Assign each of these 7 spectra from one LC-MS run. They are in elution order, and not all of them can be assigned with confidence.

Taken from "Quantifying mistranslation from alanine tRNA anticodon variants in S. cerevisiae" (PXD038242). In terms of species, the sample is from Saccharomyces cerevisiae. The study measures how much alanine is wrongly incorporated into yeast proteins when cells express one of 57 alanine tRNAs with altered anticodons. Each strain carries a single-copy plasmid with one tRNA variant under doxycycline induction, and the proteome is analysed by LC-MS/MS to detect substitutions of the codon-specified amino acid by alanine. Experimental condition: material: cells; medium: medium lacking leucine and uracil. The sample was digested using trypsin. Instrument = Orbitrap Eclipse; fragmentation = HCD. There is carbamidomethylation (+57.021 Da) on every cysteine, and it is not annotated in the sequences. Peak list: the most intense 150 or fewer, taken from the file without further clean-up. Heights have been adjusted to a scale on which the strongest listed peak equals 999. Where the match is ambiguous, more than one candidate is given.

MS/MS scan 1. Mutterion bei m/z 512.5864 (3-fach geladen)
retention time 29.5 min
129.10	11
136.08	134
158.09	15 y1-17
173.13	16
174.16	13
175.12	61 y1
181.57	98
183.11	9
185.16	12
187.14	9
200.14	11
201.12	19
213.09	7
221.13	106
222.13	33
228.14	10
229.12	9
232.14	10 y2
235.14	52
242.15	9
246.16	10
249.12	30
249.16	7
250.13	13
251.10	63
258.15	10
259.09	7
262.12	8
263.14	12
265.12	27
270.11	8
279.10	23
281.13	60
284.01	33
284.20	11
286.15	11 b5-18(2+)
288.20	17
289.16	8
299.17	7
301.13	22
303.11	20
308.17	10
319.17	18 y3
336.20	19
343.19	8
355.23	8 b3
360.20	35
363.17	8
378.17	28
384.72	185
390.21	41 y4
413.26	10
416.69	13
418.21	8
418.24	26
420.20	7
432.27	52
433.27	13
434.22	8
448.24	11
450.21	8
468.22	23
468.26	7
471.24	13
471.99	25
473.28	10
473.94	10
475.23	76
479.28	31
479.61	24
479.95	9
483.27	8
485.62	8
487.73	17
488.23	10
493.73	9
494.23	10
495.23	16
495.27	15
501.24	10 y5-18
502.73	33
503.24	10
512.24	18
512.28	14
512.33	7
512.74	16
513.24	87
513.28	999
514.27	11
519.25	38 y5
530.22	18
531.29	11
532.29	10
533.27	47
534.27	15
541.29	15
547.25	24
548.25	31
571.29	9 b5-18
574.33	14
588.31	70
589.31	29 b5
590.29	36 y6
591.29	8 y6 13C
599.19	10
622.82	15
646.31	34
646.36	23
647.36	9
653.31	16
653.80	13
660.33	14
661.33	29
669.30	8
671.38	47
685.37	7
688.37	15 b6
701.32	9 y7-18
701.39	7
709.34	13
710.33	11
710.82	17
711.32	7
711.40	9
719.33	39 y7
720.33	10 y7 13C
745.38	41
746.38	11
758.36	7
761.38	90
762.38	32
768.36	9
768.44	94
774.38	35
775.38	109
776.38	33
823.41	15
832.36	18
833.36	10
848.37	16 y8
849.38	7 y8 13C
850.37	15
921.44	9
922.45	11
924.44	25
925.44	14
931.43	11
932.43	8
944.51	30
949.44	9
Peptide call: IAK(ac)SM(ox)VEEAEASGR - favoured, 75%; (ac)-IAKSM(ox)VEEAEASGR - outside chance, 10%
Protein: Cystathionine beta-synthase (CYS4, P32582)
Position in protein: 56-69
Observed mass: 1534.737 Da

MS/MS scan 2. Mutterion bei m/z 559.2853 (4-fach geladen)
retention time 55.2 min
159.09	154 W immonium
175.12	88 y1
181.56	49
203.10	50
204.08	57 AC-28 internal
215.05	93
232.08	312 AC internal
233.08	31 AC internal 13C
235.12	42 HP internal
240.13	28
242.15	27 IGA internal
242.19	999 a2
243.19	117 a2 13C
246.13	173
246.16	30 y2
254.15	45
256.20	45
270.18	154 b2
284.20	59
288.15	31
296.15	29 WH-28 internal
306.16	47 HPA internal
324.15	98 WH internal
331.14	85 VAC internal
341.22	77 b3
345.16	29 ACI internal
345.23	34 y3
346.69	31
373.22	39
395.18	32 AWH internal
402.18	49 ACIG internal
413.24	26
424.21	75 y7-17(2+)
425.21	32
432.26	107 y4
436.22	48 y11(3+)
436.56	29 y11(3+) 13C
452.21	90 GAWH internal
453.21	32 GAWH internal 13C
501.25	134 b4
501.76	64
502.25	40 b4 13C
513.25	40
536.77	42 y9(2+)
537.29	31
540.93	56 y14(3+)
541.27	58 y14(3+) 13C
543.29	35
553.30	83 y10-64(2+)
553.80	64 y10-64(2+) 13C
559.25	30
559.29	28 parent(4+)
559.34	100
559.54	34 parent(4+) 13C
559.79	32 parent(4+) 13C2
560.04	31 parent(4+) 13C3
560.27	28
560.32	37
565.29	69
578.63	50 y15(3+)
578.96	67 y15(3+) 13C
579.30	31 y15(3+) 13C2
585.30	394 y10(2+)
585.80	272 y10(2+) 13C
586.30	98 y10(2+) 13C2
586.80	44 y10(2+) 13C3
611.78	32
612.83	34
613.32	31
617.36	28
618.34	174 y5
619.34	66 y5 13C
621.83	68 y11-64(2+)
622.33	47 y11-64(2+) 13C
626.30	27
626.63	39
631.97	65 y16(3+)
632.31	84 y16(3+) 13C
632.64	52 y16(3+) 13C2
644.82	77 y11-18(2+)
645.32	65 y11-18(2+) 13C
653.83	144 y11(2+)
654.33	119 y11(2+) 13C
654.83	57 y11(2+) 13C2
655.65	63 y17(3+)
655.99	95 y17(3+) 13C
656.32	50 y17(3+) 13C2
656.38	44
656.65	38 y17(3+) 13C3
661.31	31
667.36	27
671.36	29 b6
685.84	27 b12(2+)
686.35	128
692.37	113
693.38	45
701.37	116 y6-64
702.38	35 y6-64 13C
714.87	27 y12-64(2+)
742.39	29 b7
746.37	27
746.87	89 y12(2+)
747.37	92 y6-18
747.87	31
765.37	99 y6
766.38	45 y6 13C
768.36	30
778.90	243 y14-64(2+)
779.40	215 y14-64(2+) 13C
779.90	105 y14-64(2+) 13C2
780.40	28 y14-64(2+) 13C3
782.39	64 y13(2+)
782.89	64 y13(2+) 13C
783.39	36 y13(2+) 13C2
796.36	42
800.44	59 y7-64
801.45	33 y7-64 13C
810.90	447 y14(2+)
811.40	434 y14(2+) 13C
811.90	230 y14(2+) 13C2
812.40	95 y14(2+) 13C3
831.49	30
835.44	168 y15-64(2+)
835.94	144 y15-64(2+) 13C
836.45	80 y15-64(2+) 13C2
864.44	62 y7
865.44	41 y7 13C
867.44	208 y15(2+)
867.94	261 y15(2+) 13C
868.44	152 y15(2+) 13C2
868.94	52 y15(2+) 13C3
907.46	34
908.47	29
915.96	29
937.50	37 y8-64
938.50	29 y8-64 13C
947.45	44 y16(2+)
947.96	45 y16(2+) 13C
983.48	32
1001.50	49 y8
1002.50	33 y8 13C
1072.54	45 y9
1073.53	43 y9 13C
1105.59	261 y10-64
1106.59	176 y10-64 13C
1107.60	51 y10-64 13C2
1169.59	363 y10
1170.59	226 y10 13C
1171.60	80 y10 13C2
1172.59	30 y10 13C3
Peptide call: K(ac)VACIGAWHPAHVM(ox)WSVAR - secure, 99%
Modifications: acetylation on K1 and oxidation on M14
Elemental formula: C101H152N30O24S2
Calculated monoisotopic mass: 2233.1037 Da
Protein: Large ribosomal subunit protein uL3 (RPL3, P14126)
Position in protein: 248-266
Observed mass: 2233.112 Da

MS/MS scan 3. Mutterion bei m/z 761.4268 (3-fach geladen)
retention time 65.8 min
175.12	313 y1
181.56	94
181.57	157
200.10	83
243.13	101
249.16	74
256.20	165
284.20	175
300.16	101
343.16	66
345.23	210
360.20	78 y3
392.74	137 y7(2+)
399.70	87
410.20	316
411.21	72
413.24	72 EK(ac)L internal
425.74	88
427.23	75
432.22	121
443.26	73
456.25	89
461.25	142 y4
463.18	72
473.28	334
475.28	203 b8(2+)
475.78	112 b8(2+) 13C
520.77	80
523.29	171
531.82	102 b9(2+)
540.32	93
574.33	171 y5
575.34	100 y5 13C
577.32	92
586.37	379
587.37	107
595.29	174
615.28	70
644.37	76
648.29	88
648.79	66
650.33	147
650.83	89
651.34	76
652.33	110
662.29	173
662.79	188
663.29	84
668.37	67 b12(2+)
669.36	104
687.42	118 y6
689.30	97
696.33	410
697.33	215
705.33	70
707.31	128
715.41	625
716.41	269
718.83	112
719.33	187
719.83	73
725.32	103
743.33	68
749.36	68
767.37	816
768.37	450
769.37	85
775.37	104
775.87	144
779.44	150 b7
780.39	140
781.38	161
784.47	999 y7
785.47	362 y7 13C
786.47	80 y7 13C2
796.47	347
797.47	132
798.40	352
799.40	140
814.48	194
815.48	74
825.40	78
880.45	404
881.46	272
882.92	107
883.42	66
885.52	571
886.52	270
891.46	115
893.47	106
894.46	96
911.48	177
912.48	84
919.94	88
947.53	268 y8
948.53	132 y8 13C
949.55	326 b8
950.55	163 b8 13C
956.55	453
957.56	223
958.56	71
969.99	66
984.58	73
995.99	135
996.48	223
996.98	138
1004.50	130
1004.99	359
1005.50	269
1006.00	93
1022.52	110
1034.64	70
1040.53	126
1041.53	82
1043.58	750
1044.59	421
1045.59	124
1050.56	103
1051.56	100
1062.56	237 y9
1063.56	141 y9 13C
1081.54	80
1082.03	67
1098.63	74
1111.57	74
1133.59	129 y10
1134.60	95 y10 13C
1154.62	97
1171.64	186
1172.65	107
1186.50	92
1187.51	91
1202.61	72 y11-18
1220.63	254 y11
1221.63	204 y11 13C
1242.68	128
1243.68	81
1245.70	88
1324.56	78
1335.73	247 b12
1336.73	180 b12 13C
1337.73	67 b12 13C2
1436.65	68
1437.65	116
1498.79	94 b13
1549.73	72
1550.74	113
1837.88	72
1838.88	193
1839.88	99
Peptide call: VPRPVTEK(ac)LSADYPLLTGQR - secure, 99%
Modifications: acetylation on K8
Elemental formula: C102H168N28O31
Calculated monoisotopic mass: 2281.2430 Da
Protein: V-type proton ATPase catalytic subunit A (VMA1, P17255)
Position in protein: 220-239
Observed mass: 2281.259 Da

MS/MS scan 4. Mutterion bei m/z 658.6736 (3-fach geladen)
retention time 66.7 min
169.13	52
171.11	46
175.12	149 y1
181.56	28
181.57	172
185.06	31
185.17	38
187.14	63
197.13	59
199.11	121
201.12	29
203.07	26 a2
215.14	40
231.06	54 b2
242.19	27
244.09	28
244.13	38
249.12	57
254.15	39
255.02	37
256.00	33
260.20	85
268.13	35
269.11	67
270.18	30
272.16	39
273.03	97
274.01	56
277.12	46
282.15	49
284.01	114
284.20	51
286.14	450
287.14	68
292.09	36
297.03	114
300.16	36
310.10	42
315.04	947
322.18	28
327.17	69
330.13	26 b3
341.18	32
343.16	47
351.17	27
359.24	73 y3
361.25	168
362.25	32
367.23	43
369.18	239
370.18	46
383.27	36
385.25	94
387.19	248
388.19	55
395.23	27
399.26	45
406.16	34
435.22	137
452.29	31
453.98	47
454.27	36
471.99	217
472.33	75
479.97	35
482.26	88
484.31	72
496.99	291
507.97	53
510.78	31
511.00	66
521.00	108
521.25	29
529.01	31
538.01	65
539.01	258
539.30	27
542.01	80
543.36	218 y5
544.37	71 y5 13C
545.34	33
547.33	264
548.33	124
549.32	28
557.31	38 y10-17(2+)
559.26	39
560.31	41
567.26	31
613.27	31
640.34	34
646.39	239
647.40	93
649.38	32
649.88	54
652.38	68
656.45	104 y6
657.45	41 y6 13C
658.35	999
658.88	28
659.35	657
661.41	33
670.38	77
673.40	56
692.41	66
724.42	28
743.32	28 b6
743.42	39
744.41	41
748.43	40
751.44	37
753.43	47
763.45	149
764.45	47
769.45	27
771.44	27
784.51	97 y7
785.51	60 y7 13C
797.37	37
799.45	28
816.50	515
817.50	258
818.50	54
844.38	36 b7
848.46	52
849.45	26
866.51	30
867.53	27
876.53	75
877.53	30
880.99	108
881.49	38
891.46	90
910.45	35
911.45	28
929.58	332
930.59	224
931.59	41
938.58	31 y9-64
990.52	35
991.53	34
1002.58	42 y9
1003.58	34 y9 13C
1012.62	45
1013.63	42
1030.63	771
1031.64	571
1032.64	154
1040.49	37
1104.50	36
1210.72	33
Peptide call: DDVDQK(ac)TQAM(ox)QLALALR - probable, 90%
Modifications: acetylation on K6 and oxidation on M10
Elemental formula: C82H140N24O30S
Calculated monoisotopic mass: 1972.9888 Da
Protein: 5-methyltetrahydropteroyltriglutamate--homocysteine methyltransferase (MET6, P05694)
Position in protein: 579-595
Observed mass: 1972.999 Da

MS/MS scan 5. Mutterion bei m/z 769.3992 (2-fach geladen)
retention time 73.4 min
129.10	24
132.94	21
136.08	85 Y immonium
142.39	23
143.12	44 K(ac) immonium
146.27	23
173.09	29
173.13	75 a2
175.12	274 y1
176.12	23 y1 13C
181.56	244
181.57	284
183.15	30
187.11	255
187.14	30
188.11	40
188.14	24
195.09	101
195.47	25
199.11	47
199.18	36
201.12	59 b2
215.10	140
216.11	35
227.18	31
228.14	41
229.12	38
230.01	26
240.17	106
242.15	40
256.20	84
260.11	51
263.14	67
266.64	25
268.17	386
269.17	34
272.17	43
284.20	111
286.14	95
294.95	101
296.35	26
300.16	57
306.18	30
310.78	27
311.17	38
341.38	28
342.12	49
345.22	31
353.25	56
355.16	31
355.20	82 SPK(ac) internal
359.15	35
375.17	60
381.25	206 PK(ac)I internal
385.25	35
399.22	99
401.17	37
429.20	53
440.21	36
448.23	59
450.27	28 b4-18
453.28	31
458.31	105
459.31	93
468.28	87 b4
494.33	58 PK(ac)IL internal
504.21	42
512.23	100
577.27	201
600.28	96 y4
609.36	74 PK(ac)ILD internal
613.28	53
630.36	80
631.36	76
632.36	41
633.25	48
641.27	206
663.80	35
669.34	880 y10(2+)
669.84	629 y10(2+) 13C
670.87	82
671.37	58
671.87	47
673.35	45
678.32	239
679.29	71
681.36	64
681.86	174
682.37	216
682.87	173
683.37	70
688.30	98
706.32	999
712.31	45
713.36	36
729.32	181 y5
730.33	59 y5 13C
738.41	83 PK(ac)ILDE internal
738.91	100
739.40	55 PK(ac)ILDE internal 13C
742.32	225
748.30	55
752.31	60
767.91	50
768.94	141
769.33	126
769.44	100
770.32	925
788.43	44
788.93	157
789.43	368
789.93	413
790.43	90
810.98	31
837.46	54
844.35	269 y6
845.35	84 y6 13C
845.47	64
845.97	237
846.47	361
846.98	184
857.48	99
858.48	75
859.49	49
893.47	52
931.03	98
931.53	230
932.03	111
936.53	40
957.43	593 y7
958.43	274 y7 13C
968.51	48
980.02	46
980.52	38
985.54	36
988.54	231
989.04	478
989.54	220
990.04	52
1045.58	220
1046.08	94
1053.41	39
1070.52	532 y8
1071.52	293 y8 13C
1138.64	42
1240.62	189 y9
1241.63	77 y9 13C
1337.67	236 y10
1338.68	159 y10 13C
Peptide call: ISPK(ac)ILDEFYDR - secure, 99%
Modifications: acetylation on K4
Elemental formula: C71H108N16O22
Calculated monoisotopic mass: 1536.7824 Da
Protein: V-type proton ATPase subunit B (VMA2, P16140)
Position in protein: 476-487
Observed mass: 1536.784 Da

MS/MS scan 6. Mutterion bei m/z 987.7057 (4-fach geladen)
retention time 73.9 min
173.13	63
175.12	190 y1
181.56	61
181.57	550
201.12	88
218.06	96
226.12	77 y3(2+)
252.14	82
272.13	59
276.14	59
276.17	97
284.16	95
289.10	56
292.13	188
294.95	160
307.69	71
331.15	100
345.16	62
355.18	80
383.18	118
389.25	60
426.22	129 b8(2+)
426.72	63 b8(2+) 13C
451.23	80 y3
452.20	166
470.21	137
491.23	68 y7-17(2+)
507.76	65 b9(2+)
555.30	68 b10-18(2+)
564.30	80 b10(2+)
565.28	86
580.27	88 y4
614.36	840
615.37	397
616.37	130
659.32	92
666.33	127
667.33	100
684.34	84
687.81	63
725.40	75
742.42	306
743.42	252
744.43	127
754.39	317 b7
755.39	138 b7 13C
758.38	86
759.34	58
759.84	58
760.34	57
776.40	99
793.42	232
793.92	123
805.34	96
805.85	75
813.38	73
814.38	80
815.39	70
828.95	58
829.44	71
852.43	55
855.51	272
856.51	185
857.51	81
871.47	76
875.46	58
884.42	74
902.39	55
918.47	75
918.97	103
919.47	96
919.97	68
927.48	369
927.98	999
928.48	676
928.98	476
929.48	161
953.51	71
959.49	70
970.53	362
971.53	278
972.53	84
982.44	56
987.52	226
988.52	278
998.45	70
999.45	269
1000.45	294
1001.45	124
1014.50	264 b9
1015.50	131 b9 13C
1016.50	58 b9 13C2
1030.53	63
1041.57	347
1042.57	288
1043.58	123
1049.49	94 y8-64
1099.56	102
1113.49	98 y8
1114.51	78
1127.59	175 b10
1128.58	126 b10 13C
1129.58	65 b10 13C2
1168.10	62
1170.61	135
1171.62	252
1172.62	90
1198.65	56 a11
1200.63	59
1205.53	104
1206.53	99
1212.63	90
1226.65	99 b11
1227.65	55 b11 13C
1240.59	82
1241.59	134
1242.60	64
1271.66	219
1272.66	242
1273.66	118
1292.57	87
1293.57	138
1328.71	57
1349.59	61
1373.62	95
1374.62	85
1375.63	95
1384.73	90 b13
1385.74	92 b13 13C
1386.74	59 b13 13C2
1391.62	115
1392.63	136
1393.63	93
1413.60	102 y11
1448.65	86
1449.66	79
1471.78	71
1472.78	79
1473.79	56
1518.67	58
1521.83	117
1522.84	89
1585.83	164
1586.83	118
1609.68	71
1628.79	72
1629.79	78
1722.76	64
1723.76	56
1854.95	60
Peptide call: RPASNIDPYLVTGIM(ox)CETVCGAIDNADM(ox)TK(ac)EFER - probable, 90%
Modifications: oxidation on M15, oxidation on M28 and acetylation on K30
Elemental formula: C165H263N45O59S4
Calculated monoisotopic mass: 3946.7846 Da
Protein: Glutamine synthetase (GLN1, P32288)
Position in protein: 334-367
Observed mass: 3946.794 Da

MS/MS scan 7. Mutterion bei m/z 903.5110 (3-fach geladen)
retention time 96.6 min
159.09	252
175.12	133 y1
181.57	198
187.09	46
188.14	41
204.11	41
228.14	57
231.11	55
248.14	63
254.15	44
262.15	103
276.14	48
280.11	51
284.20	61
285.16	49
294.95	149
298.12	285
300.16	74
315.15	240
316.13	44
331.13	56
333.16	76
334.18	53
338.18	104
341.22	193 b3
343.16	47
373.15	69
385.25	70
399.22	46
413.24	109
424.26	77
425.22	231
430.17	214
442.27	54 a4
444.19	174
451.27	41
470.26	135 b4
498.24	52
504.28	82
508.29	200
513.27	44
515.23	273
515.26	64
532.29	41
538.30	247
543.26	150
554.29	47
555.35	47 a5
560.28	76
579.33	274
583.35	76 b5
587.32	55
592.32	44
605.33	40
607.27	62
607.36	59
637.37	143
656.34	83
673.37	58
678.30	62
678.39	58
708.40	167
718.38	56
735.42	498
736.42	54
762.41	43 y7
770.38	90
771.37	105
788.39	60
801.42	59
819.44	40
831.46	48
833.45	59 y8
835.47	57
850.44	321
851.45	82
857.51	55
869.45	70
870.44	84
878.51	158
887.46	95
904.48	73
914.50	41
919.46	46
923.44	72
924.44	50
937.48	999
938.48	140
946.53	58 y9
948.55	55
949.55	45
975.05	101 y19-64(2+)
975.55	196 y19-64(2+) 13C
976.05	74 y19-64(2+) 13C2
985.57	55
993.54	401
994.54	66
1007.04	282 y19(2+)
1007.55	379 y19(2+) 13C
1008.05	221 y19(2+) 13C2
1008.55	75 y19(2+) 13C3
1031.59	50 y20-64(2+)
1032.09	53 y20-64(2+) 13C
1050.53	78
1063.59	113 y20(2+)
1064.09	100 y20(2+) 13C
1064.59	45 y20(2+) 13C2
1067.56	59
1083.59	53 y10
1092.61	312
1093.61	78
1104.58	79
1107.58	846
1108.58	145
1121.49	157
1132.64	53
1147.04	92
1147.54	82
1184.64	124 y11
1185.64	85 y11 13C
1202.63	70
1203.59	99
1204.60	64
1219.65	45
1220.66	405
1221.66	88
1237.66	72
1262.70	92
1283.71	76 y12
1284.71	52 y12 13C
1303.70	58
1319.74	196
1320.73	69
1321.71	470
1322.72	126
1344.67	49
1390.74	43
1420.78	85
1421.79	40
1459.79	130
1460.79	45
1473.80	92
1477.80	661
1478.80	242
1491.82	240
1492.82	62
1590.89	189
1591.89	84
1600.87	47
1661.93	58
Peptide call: AVK(ac)EILPTLTGM(ox)IVTHLASSSNVLR - probable, 90%
Modifications: acetylation on K3 and oxidation on M12
Elemental formula: C119H206N32O37S
Calculated monoisotopic mass: 2707.4942 Da
Protein: eIF-2-alpha kinase activator GCN1 (GCN1, P33892)
Position in protein: 1863-1887
Observed mass: 2707.511 Da